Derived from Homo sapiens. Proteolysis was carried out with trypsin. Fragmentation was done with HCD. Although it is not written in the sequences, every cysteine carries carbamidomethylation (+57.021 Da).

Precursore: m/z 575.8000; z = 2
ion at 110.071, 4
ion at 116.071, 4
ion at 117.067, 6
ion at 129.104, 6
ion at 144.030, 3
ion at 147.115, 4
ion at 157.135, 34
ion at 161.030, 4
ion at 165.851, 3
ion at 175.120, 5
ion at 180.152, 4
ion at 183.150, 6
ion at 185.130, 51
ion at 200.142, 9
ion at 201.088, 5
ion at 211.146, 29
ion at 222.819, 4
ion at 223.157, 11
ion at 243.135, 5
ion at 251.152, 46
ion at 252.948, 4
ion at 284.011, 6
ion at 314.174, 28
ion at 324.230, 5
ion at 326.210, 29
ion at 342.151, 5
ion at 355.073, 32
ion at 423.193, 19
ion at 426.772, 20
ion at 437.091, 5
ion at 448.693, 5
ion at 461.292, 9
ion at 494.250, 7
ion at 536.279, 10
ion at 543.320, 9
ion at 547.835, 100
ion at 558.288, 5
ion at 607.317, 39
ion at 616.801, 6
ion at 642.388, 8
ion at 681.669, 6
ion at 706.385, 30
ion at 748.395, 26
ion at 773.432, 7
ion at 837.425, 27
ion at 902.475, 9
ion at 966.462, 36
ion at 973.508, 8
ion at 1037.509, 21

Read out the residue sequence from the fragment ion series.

A precursor at m/z 575.8000 with charge 2+ means a neutral mass of 1149.585 Da.

We read the y series from the C-terminus, starting from water plus a proton (19.018):
y1 147.115: +128.097 = K
y3 423.193: +276.078 = possibly E + M(+15.99)
y4 536.279: +113.086 = L/I
y5 607.317: +71.038 = A
y6 706.385: +99.068 = V
y7 837.425: +131.040 = M
y8 966.462: +129.037 = E
y9 1037.509: +71.047 = A
MH+ exceeds the last y ion by 113.08, corresponding to L/I

The b ladder begins at 1.007 (a proton) and is read from the N-terminus:
b2 185.130: +184.123 = possibly A + L/I
b3 314.174: +129.044 = E

From these steps alone: LAEMVAL[276.078 Da]K. L = Leu or Ile.

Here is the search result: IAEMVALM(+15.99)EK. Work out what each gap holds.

M(+15.99)E weighs 276.078, for the gap of 276.078.
The peptide's calculated mass is 1149.577 Da.

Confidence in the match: 99%
Fragment assignments:
* 147.115 = y1
* 423.193 = y3
* 536.279 = y4
* 607.317 = y5
* 706.385 = y6
* 837.425 = y7
* 966.462 = y8
* 1037.509 = y9
* 185.130 = b2
* 314.174 = b3
* 129.104 = y1-H2O
* 543.320 = y5-CH4SO
* 642.388 = y6-CH4SO
* 773.432 = y7-CH4SO
* 902.475 = y8-CH4SO
* 973.508 = y9-CH4SO
* 157.135 = a2